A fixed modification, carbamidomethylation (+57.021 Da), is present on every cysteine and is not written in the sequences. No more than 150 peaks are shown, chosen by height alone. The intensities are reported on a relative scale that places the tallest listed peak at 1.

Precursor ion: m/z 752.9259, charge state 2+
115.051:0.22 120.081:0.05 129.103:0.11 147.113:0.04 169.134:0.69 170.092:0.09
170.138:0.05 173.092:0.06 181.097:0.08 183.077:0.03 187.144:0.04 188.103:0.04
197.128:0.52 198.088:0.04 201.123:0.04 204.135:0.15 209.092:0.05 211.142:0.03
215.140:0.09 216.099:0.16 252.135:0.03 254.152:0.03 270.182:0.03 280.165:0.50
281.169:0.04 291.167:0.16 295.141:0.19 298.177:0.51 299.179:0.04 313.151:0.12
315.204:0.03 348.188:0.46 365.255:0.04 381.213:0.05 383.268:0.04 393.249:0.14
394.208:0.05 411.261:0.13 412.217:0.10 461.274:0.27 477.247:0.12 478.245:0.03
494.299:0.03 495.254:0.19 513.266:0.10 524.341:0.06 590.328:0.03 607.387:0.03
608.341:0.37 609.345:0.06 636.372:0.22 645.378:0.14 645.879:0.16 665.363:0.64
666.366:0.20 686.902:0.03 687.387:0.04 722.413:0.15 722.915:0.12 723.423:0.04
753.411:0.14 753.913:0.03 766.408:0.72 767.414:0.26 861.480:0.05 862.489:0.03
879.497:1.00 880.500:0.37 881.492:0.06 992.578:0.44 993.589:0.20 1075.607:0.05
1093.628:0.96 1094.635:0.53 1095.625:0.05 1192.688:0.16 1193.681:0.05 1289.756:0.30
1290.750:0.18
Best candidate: [Carbamyl]-ATPVTILTGFLGSGK 75%; something else 25%
Observed mass: 1503.837 Da
Annotated peaks: 147.11: y_1 | 204.14: y_2 | 291.17: y_3 | 348.19: y_4 | 461.27: y_5 | 608.34: y_6 | 665.36: y_7 | 766.41: y_8 | 879.50: y_9 | 992.58: y_10 | 1093.63: y_11 | 1192.69: y_12 | 1289.76: y_13 | 645.38: y_13^2 | 115.05: b_1 | 216.10: b_2 | 313.15: b_3 | 412.22: b_4 | 513.27: b_5 | 129.10: y_1-18 | 590.33: y_6-18 | 861.48: y_9-18 | 1075.61: y_11-18 | 636.37: y_13-18^2 | 686.90: y_14-18^2 | 687.39: y_14-17^2 | 198.09: b_2-18 | 295.14: b_3-18 | 394.21: b_4-18 | 495.25: b_5-18 | 188.10: a_2 | 169.13: internal PV-28 | 187.14: internal TI-28 | 197.13: internal PV | 201.12: internal VT | 215.14: internal TI | 280.17: internal TPV-18 | 298.18: internal TPV | 411.26: internal PVTI | 120.08: imm(F) | 170.14: internal PV-28+i | 281.17: internal TPV-18+i | 299.18: internal TPV+i | 609.35: y_6+i | 645.88: y_13^2+i | 666.37: y_7+i | 767.41: y_8+i | 862.49: y_9-18+i | 880.50: y_9+i | 993.59: y_10+i | 1094.64: y_11+i | 1290.75: y_13+i

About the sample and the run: Taxon: Burkholderia sp. H5.7(2011). Conditions of this sample: strain: SRS-46; genome: SAMN08567954; material: cells; treatment: untreated (no uranium); dose: 0 µM uranium; time: 1 day; medium: 4 M medium with 0.04% yeast extract. Protease: trypsin. Instrument for these spectra: Q Exactive.